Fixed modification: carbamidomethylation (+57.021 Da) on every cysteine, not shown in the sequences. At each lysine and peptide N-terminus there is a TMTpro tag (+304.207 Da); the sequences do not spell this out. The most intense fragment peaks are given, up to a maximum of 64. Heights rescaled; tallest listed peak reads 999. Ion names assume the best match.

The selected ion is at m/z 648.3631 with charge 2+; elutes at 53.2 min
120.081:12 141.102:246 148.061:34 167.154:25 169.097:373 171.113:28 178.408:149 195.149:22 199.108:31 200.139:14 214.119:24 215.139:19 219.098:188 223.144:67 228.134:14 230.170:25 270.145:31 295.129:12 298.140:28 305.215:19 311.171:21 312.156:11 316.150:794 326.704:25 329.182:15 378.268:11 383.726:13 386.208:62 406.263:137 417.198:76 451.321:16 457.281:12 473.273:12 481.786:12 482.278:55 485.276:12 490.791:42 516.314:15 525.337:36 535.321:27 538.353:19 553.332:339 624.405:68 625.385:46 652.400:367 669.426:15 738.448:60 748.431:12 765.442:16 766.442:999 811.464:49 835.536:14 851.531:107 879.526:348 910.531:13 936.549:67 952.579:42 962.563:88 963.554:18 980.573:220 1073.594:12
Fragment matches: 148.061 [y1], 219.098 [y2], 316.150 [y3], 417.198 [y4], 406.263 [b1], 553.332 [b2], 652.400 [b3], 766.442 [b4], 879.526 [b5], 980.573 [b6], 298.140 [y3-H2O], 535.321 [b2-H2O], 748.431 [b4-H2O], 962.563 [b6-H2O], 963.554 [b6-NH3], 378.268 [a1], 525.337 [a2], 624.405 [a3], 738.448 [a4], 851.531 [a5], 952.579 [a6], 141.102 [internal PA-CO], 169.097 [internal PA], 171.113 [internal TP-CO], 199.108 [internal TP], 200.139 [internal NI-CO], 214.119 [internal VN], 215.139 [internal IT], 228.134 [internal NI], 270.145 [internal TPA], 311.171 [internal NIT-H2O], 329.182 [internal NIT], 120.081 [imm(F)], 305.215 [tag ion]
Leading candidate: TFVNITPAE
Probability: 99%
Other contenders: -
Chemical formula: C53[13C]7H95N11[15N]2O18 | Precursor mass error: +1.8 ppm | Backbone bonds with an ion: 8 of 8 | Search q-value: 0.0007 | Source protein: Profilin-1 (PFN1, P07737) | Species: Homo sapiens | Measured neutral mass: 1294.712 Da | Cleavage: one end was not made by the enzyme | Residues the ladder does not order: none

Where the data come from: The sample was sourced from Homo sapiens. Conditions of this sample: strain: HCT116; material: cell lysate; extract: soluble fraction after 48-58 °C heat gradient; multiplexed treatments: water control, O-acetyl-ADP-ribose, ADP-ribose, nicotinamide, NAD, AMP (1 mM each). Enzyme used for proteolysis: trypsin. Data were collected with HCD fragmentation on Orbitrap Fusion Lumos.